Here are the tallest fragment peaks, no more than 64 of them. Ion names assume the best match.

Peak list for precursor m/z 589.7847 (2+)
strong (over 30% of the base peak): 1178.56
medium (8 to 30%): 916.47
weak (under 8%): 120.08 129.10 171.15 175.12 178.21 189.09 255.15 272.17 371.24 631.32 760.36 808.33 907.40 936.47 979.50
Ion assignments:
| m/z | ion |
|---|---|
| 175.12 | y1+ |
| 272.17 | y2+ |
| 371.24 | y3+ |
| 631.32 | y5+ |
| 760.36 | y6+ |
| 916.47 | y7+ |
| 808.33 | b6+ |
| 907.40 | b7+ |
| 255.15 | y2-NH3+ |
| 1178.56 | parent+ |
| 120.08 | imm(F) |
Plausible peptides:
1. FDREMEVPR, probability 99%
Mods: none; Elemental formula: C50H79N15O16S; Calculated mass: 1177.5550 Da; Error: -0.1 ppm; Matched intensity: 91%; Backbone bonds with an ion: 6 of 8; Observed mass: 1177.555 Da

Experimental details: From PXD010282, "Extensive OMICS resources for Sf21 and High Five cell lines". Species in the dataset: Spodoptera frugiperda and Trichoplusia ni. The sample: strain: High Five; material: cells; extract: tryptic peptides, high pH reversed-phase prefractionated; method: MaxQuant Andromeda peak list, HCD FTMS. Proteins were subjected to digestion with trypsin. Fragment m/z values are singly charged equivalents where a charge could be assigned, and as recorded otherwise.